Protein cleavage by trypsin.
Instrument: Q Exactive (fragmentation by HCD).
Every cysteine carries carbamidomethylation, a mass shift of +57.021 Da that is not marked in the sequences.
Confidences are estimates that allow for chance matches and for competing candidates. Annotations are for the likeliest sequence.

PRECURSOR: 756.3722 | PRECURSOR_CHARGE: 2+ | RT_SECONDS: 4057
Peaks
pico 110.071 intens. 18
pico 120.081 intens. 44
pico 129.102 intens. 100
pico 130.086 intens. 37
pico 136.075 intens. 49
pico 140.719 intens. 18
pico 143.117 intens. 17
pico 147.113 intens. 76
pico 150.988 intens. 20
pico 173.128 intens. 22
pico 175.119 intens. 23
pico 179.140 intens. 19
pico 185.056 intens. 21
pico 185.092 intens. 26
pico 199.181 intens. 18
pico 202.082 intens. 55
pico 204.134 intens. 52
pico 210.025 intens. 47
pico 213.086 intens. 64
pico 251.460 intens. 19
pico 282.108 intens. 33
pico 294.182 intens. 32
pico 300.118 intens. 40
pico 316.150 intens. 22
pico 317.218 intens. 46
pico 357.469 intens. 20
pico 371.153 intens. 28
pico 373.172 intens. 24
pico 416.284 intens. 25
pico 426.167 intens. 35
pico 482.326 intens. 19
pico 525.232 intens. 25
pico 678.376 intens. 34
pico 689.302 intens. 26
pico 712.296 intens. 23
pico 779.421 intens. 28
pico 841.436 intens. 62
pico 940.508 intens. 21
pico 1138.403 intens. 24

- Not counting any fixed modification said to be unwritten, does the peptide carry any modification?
  No, none.

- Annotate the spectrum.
  147.113 y1 | 204.134 y2 | 317.218 y3 | 416.284 y4 | 678.376 y6 | 841.436 y7 | 940.508 y8 | 202.082 b2 | 129.102 y1-H2O | 130.086 y1-NH3 | 185.056 b2-NH3 | 282.108 b3-NH3 | 185.092 int PD-CO | 213.086 int PD | 300.118 int PDS | 371.153 int PDSA | 373.172 int DSAV | 426.167 int YFD | 525.232 int VYFD | 120.081 imm(F) | 136.075 imm(Y)

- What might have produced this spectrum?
  SNPDSAVYFDVLGK
Probability: 0.99

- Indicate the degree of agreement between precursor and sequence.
  Calculation gives m/z 756.3725, hence an error of -0.3 ppm.

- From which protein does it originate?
  Vacuolar membrane protease (At5g20655, Q0WVZ7), residues 378 to 391 (not unique: other genes encoding it, 3).

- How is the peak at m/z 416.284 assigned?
  The identity of the m/z 416.284 peak is y4: the last 4 residues (VLGK), charge 1+.